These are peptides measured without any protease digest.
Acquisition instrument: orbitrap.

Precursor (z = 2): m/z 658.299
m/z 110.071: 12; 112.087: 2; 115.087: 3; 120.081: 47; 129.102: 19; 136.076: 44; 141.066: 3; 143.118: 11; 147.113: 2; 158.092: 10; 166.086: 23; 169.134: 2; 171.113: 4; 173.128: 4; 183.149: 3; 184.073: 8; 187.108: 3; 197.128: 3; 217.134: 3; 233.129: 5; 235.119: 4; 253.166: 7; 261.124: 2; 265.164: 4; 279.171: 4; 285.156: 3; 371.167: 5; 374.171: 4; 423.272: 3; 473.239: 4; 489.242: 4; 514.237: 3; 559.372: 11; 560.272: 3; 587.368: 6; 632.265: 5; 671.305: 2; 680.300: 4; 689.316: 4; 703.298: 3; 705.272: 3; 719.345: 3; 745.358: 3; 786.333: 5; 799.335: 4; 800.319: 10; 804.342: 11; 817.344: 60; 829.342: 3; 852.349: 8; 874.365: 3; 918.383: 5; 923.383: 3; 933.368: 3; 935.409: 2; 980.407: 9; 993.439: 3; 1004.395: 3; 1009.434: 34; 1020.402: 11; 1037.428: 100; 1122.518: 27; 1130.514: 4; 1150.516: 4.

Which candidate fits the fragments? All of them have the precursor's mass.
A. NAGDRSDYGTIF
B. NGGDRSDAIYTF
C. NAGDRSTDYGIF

Final answer: C, NAGDRSTDYGIF. Ion matches (b and y): 6 for A, 2 for B and 8 for C.

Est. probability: 0.98
Interpreted peaks: 1037.428 b10, 817.344 b8, 120.081 imm(F), 136.076 imm(Y), 1009.434 a10, 1122.518 a11, 166.086 y1, 1020.402 b10-17, 143.118 GI-28 internal, 158.092 a2, 800.319 b8-17, 980.407 b9, 171.113 GI internal, 1130.514 y10, 1150.516 b11, 279.171 y2, 799.335 b8-18, 514.237 b5, 112.087 imm(R-17)